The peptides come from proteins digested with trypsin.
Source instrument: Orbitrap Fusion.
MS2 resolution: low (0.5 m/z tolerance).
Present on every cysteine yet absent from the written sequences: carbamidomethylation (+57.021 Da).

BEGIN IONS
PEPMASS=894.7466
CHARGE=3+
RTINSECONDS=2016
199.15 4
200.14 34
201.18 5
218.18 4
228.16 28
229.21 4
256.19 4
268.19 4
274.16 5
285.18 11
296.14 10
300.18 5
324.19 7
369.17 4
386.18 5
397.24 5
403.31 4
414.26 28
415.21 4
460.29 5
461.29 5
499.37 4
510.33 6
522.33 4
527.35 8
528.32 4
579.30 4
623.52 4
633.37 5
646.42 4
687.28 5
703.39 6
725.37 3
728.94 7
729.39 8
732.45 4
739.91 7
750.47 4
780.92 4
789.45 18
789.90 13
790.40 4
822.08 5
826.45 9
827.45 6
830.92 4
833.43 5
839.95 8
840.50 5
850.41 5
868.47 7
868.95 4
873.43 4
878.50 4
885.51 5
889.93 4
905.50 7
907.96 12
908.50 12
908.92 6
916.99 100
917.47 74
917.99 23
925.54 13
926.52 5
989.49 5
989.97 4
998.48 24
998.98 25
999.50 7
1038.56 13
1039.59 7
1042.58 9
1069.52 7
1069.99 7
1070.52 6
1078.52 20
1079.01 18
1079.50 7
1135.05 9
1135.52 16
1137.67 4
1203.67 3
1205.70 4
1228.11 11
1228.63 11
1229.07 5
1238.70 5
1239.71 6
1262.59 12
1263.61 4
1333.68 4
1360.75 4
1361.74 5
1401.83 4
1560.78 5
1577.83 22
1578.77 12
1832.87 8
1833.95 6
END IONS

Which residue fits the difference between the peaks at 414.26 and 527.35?
Delta = 113.09; match: leucine or isoleucine (L/I) (residue mass 113.08).

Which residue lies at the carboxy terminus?
K, lysine.

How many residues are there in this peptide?
It contains 24 residues.

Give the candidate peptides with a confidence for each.
* NLGEICYPGTPFAGYHSDLEENAK 99%

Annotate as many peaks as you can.
a2 or y2-H2O (200.14), y2 (218.18), b2 (228.16), b3-NH3 (268.19), b3 (285.18), y5 2+ (296.14), a4 (386.18), b4-NH3 (397.24), b4 (414.26), b4 isotope (415.21), b5-NH3 (510.33), b5 (527.35), b6 (687.28), y6 (703.39), y14 2+ (789.45), b7-NH3 (833.43), y15 2+ (839.95), b7 (850.41), y16 2+ (868.47), y8 (905.50), y17-H2O 2+ (907.96), y17 2+ (916.99), y18 2+ (998.48), y9 (1042.58), y19 2+ (1078.52), y20 2+ (1135.05), y10 (1205.70), y22 2+ (1228.11), y11 (1262.59), y11 isotope (1263.61), y12 (1333.68), y14 (1577.83), y14 isotope (1578.77), y17 (1832.87), y17 isotope (1833.95)

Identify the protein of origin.
Metallophosphoesterase (Nmar_1212, A9A5V3), residues 207 to 230.

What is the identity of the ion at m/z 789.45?
The peak at m/z 789.45 is the ion y14 2+, which here means the last 14 residues (PFAGYHSDLEENAK), charge 2+.